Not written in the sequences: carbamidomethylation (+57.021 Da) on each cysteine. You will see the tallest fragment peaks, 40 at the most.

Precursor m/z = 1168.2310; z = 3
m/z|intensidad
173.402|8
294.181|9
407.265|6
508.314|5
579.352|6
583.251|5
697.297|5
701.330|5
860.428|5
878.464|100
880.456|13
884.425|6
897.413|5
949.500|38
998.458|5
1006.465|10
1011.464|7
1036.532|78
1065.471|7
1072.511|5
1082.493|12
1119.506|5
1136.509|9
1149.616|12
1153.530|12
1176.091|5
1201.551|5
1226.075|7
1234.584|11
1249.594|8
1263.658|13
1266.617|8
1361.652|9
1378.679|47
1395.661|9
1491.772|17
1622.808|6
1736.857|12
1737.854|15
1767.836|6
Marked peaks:
y8 878.46
y10 1036.53
y13 1378.68
y9 949.50
y14 1491.77
y16 iso1 1737.85
y12 1263.66
y11 1149.62
b11 1153.53
y16 1736.86
b10 1082.49
y2 294.18
y13-17 1361.65
b13 1395.66
b11-17 1136.51
b12 1266.62
b12-17 1249.59
b9 1011.46
b10-17 1065.47
y5 579.35
y15 1622.81
y3 407.27
b8 897.41
y4 508.31
b6 697.30
b5 583.25
Proposed peptide: YFSNANSLNAALQ(deam)SGQVNMIDNLSAPSDATLFK
Est. probability: 65%
Competing matches: YFSNANSLNAALQSGQ(deam)VNMIDNLSAPSDATLFK (prob. 15%); YFSNANSLNAALQSGQVN(deam)MIDNLSAPSDATLFK (prob. 15%)
These differ only in where the modification sits.
Source protein: Heme-binding protein A (hbpA, A0A0D8FTQ9); Organism: Ferrimicrobium acidiphilum

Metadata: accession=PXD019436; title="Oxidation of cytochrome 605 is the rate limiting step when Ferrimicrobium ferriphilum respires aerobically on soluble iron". The sample analysed here came from Ferrimicrobium acidiphilum DSM 19497. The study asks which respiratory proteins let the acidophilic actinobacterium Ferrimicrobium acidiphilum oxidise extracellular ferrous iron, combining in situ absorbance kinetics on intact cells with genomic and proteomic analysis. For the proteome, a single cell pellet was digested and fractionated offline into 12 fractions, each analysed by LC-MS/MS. Sample conditions: run type: fraction series; strain: DSM 19497; material: cells; fraction: basic reverse phase fraction 02. Proteins were subjected to digestion with trypsin. Note that the data were acquired on Orbitrap Fusion with HCD fragmentation.